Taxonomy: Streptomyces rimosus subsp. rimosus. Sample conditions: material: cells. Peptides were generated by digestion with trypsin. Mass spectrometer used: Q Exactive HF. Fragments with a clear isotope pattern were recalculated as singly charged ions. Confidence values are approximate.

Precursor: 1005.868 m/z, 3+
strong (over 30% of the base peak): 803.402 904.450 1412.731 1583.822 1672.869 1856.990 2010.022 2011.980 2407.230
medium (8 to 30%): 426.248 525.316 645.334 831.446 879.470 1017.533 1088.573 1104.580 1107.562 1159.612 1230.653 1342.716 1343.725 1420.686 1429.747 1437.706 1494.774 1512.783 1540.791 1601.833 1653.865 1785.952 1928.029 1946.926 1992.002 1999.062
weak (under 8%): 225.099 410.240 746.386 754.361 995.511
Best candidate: SHVTVLGHPLTAESTAAIAAAITGTGANIDR
Confidence: 0.90
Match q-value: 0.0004
Protein match: phosphoserine phosphatase (serB, A0ABY3Z921)
Measured neutral mass: 3014.582 Da
Residues the ladder does not order: S1-H2, V3-H8, P9-E13, T15-A16, G26-R31
Fragment ions: b2 225.099, y6 645.334, y7 746.386, y8 803.402, b8 831.446, y9 904.450, y10 1017.533, y11 1088.573, y12 1159.612, y13 1230.653, b13 1342.716, y14 1343.725, b30-NH3++ 1412.731, b14 1429.747, b15-H2O 1512.783, b16-H2O 1583.822, b16 1601.833, b17 1672.869, b18 1785.952, b19 1856.990, b20 1928.029, b21 1999.062